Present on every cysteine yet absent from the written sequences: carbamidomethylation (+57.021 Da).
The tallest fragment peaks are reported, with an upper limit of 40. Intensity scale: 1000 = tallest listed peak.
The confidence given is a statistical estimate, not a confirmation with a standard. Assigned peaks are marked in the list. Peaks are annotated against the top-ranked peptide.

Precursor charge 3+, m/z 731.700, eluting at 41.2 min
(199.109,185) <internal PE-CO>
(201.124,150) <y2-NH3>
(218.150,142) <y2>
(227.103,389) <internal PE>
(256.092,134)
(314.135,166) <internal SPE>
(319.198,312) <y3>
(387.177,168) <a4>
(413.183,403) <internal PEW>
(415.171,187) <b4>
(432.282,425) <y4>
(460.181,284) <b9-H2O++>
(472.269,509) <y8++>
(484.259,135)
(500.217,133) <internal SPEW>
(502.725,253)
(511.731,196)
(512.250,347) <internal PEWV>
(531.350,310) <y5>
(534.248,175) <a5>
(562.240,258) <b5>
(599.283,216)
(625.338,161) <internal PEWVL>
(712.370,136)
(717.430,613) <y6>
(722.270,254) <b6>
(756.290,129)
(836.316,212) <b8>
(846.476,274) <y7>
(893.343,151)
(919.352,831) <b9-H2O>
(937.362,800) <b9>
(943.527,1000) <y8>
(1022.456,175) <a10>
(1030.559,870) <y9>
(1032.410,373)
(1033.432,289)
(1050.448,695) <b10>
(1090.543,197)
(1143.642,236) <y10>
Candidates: {"YGGHFCGGTLISPEWVLTAK": "secure, 99%"}
PTMs: only the fixed ones; Calculated monoisotopic mass: 2192.0725 Da; Observed mass: 2192.078 Da; Order taken from the database: Y1-H4, A19-K20

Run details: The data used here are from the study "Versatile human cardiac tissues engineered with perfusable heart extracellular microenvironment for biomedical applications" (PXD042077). Sample source (organism): Sus scrofa domesticus. Sample conditions: material: decellularized heart extracellular matrix hydrogel. Digest: trypsin. Instrument = Q Exactive HF; fragmentation = HCD.